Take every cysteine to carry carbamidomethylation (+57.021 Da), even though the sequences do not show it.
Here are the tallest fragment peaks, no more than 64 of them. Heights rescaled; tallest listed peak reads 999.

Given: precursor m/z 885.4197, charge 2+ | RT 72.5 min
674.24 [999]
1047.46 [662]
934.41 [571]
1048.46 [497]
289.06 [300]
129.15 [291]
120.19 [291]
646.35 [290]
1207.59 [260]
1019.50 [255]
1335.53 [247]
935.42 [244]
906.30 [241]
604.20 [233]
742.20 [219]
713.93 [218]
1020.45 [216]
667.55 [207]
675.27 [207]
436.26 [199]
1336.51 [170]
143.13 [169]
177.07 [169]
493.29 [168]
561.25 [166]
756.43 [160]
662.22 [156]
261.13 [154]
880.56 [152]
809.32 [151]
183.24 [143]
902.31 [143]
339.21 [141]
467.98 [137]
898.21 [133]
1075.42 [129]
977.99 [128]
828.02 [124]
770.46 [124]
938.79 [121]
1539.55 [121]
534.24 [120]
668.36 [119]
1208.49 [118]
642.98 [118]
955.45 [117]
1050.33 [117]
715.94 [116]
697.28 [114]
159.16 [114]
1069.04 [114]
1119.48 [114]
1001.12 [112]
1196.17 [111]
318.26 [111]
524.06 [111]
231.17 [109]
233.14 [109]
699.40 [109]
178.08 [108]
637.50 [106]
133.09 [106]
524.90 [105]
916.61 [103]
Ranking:
1) CRDQ(deam)LPYICQFGIV [high]
Modifications: deamidation on Q4
Intensity explained: 47%
Bond coverage: 7 of 13
Protein match: Tetranectin (CLEC3B, P05452)
Order not shown by the fragments: C1-Q4, P6-Y7, F11-G12, I13-V14
Assignments:
674.24 [999] "b5"
1047.46 [662] "b8"
934.41 [571] "b7"
1048.46 [497] "b8 isotope"
289.06 [300] "a2"
129.15 [291] "?"
120.19 [291] "immonium F"
646.35 [290] "a5"
1207.59 [260] "b9"
1019.50 [255] "a8"
1335.53 [247] "b10"
935.42 [244] "b7 isotope"
906.30 [241] "?"
604.20 [233] "?"
742.20 [219] "?"
713.93 [218] "?"
1020.45 [216] "?"
667.55 [207] "?"
675.27 [207] "b5 isotope"
436.26 [199] "?"
1336.51 [170] "b10 isotope"
143.13 [169] "?"
177.07 [169] "?"
493.29 [168] "?"
561.25 [166] "b4"
756.43 [160] "?"
662.22 [156] "?"
261.13 [154] "?"
880.56 [152] "?"
809.32 [151] "?"
183.24 [143] "?"
902.31 [143] "?"
339.21 [141] "?"
467.98 [137] "?"
898.21 [133] "?"
1075.42 [129] "?"
977.99 [128] "?"
828.02 [124] "?"
770.46 [124] "b12(2+)"
938.79 [121] "?"
1539.55 [121] "b12"
534.24 [120] "?"
668.36 [119] "?"
1208.49 [118] "b9 isotope"
642.98 [118] "?"
955.45 [117] "?"
1050.33 [117] "?"
715.94 [116] "?"
697.28 [114] "?"
159.16 [114] "?"
1069.04 [114] "?"
1119.48 [114] "?"
1001.12 [112] "?"
1196.17 [111] "?"
318.26 [111] "?"
524.06 [111] "?"
231.17 [109] "y2"
233.14 [109] "?"
699.40 [109] "?"
178.08 [108] "?"
637.50 [106] "?"
133.09 [106] "a1"
524.90 [105] "?"
916.61 [103] "?"

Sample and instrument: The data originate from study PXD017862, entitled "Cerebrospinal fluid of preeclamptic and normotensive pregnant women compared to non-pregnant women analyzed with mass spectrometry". The sample was taken from Homo sapiens. Experimental condition: material: cerebrospinal fluid; clinical group: non-pregnant. Digestion was done with trypsin. The spectra come from Orbitrap Fusion Lumos, and fragmentation was by HCD. Expect fragment mass errors of up to 0.5 m/z.